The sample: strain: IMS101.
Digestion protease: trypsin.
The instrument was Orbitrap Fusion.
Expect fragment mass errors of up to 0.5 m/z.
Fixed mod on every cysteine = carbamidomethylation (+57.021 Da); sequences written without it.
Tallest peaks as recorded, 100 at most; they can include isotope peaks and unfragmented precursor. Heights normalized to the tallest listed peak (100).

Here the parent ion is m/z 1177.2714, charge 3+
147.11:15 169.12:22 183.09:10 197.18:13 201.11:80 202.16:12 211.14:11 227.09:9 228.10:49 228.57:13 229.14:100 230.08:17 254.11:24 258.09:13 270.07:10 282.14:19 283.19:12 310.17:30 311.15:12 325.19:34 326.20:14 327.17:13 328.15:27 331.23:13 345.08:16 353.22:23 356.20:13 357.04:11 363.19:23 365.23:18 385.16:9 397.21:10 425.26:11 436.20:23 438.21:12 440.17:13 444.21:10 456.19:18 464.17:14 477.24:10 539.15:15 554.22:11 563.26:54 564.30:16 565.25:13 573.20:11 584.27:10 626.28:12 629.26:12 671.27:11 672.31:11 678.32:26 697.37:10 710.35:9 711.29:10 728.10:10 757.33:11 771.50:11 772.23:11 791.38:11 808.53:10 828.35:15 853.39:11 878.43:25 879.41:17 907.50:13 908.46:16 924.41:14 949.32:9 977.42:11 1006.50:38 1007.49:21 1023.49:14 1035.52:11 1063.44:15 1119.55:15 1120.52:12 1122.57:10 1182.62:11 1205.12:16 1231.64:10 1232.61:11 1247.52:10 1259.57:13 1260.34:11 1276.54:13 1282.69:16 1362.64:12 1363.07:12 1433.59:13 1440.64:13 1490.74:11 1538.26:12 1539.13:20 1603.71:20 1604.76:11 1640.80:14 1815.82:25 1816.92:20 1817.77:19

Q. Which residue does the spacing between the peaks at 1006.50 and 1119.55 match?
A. Gap: 113.05 | Match: leucine or isoleucine (L/I) | Residue mass: 113.08

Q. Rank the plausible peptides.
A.
1. EVVQPVGVSSYYAVVHPDGLWQLGASLDSLSEK (0.99)

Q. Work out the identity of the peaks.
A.
147.11  y(1)+ +K
363.19  y(3)+ +SE
563.26  y(5)+ +SL
282.14  y(5)++
678.32  y(6)+ +D
791.38  y(7)+ +L
878.43  y(8)+ +S
949.32  y(9)+ +A
1006.50  y(10)+ +G
1119.55  y(11)+ +L
1247.52  y(12)+ +Q
1433.59  y(13)+ +W
1603.71  y(15)+ +GL
1815.82  y(17)+ +PD
908.46  y(17)++
977.42  y(18)++ +H
1538.26  y(29)++
229.14  b(2)+ +EV
328.15  b(3)+ +V
456.19  b(4)+ +Q
808.53  b(8)+
258.09  y(2)-H2O+
310.17  b(3)-H2O+
438.21  b(4)-H2O+
1362.64  b(13)-NH3+
201.11  a(2)+
564.30  y(5)+ iso1
879.41  y(8)+ iso1
1007.49  y(10)+ iso1
1120.52  y(11)+ iso1
1604.76  y(15)+ iso1
1816.92  y(17)+ iso1

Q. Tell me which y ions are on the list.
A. y1, y3, y5, y6, y7, y8, y9, y10, y11, y12, y13, y15, y17, y18 and y29.

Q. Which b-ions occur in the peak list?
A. b2, b3, b4 and b8.

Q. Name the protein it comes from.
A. D-alanine--D-alanine ligase (Tery_2970, Q110E6), residues 44 to 76; it is shared, with other genes numbering 1.